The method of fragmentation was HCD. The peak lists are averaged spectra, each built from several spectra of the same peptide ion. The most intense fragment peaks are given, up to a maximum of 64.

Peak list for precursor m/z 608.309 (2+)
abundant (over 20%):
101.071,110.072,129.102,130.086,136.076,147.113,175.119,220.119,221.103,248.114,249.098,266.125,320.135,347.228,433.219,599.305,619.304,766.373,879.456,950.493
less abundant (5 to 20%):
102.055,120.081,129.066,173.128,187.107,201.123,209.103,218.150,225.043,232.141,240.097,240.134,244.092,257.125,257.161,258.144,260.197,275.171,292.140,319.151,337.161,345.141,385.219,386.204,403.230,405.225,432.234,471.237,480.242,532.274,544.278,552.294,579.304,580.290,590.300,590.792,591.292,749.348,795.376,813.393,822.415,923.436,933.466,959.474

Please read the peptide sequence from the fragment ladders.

For the precursor at m/z 608.309 in charge state 2+, the neutral mass is 1214.603 Da.

With water plus a proton (19.018) as the starting point, the y ladder from the C-terminus reads:
y1 147.113: +128.095 = K
y2 275.171: +128.058 = Q
y3 403.230: +128.059 = Q
y4 532.274: +129.044 = E
y5 619.304: +87.030 = S
y6 766.373: +147.069 = F
y7 879.456: +113.083 = L/I
y8 950.493: +71.037 = A
From the end of the y ladder to the whole peptide (MH+): 265.12 = possibly H + Q (order not shown)

The b-ion series, read from the N-terminus, with a start of 1.007 (one proton):
b2 266.125: +265.118 = possibly H + Q (order not shown)
b3 337.161: +71.036 = A
b(n) 813.393: +476.232 = an unread stretch
Between the last b ion and the whole peptide (MH+ - H2O): 384.21 = an unread stretch

These singly charged ions give only part of the sequence: <265.118>ALFSEQQK. L is written for L/I.

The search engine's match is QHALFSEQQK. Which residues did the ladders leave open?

QH weighs 265.117, for the gap of 265.118.
Whole peptide: calculated 1214.604 Da, measured 1214.603.

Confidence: confident, 99%
Annotated peaks:
| m/z | ion |
|---|---|
| 101.07 | a1 |
| 102.06 | imm E |
| 110.07 | imm H |
| 120.08 | imm F |
| 129.10 | y1-18 |
| 130.09 | y1-17 |
| 147.11 | y1 |
| 209.10 | int(HA) |
| 248.11 | b2-18 |
| 249.10 | b2-17 |
| 257.13 | int(QQ) |
| 257.16 | y2-18 |
| 258.14 | y2-17 |
| 266.13 | b2 |
| 275.17 | y2 |
| 319.15 | b3-18 |
| 320.14 | b3-17 |
| 337.16 | b3 |
| 345.14 | int(SEQ) |
| 385.22 | y3-18 |
| 386.20 | y3-17 |
| 403.23 | y3 |
| 432.23 | b4-18 |
| 433.22 | b4-17 |
| 532.27 | y4 |
| 544.28 | y9^2 |
| 579.30 | b5-18 |
| 580.29 | b5-17 |
| 599.31 | precursor-18^2 |
| 619.30 | y5 |
| 749.35 | y6-17 |
| 766.37 | y6 |
| 795.38 | b7-18 |
| 813.39 | b7 |
| 879.46 | y7 |
| 923.44 | b8-18 |
| 933.47 | y8-17 |
| 950.49 | y8 |